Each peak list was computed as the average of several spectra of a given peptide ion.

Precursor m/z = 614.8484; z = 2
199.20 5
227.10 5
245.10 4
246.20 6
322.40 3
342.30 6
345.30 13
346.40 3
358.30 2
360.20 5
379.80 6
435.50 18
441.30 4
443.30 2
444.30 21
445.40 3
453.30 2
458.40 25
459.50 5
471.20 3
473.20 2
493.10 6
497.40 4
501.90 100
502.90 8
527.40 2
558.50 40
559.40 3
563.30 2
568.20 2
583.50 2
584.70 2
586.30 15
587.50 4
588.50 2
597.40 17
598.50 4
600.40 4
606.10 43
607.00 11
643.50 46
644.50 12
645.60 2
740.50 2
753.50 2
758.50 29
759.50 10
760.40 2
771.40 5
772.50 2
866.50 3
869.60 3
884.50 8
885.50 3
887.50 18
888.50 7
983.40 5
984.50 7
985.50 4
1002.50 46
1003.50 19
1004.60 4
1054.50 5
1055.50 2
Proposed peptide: LLDEDGKIVAR
Confidence: secure
PTMs: none
Calculated mass: 1227.6823 Da
Intensity explained: 83%
Bond coverage: 9 of 10
Source protein: Beta-glucuronidase (Gusb, P06760)
Order not fixed by the main ion series: G6-K7
Peaks accounted for: {"a(2)": 199.20, "b(2)": 227.10, "y(2)": 246.20, "b(3)": 342.30, "y(3)": 345.30, "y(7)^2": 379.80, "y(8)-H2O^2": 435.50, "y(4)-NH3": 441.30, "a(4)": 443.30, "y(8)^2": 444.30, "b(4)-H2O": 453.30, "y(4)": 458.40, "y(4) M+1": 459.50, "b(4)": 471.20, "y(9)^2": 501.90, "y(10)^2": 558.50, "b(5)": 586.30, "prec-H2O^2": 606.10, "y(6)": 643.50, "y(6) M+1": 644.50, "y(7)-H2O": 740.50, "b(7)-H2O": 753.50, "y(7)": 758.50, "y(7) M+1": 759.50, "b(7)": 771.40, "b(7) M+1": 772.50, "b(8)-H2O": 866.50, "y(8)-H2O": 869.60, "b(8)": 884.50, "b(8) M+1": 885.50, "y(8)": 887.50, "y(8) M+1": 888.50, "y(9)-H2O": 984.50, "y(9)": 1002.50, "y(9) M+1": 1003.50, "b(10)": 1054.50, "b(10) M+1": 1055.50}

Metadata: Organism: Rattus norvegicus. Fragmentation = CID. Fragment masses are of low resolution, good to about 0.5 m/z.